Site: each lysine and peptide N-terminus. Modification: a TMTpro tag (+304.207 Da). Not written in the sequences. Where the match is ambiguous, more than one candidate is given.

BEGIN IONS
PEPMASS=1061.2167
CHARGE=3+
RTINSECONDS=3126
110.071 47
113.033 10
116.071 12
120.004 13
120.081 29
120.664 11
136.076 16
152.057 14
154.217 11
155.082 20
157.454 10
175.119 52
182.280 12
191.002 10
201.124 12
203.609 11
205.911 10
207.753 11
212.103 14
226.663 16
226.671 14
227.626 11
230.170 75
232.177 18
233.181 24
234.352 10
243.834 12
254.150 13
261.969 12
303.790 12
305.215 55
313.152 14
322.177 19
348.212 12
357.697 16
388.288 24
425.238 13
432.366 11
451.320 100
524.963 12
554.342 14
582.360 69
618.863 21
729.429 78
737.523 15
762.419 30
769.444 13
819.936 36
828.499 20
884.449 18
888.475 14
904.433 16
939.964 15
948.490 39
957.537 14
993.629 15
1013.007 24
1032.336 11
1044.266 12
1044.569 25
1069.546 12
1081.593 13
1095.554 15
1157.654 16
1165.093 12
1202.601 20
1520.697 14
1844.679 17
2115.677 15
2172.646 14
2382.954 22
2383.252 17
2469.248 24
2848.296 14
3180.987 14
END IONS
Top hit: KQQNESAEDEQELSEVFMK (99%)
Formula: C118[13C]21H224N28[15N]6O47S
Calculated mass: 3180.6430 Da
Bond coverage: 15 of 18
Protein: DNA-directed RNA polymerase II subunit RPB4 (POLR2D, O15514)
Precursor neutral mass: 3180.628 Da
Order not shown by the fragments: S6-E8
Annotation:
120.081,Imm-F
305.215,cleaved tag
451.320,y1
554.342,b4++
582.360,y2
618.863,b5++
729.429,y3
737.523,b1
762.419,b8++
819.936,b9++
828.499,y4
884.449,b10++
939.964,b11-NH3++
948.490,b11++
957.537,y5
993.629,b3
1013.007,b12++
1044.569,y6
1069.546,b13++
1157.654,y7

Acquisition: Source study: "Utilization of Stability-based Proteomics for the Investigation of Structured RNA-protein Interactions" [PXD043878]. Source species: Homo sapiens. Experimental condition: strain: LNCaP; material: nuclear lysate. Protein digestion was performed with trypsin. Peptides were fragmented with HCD and the spectra were recorded on Orbitrap Exploris 480.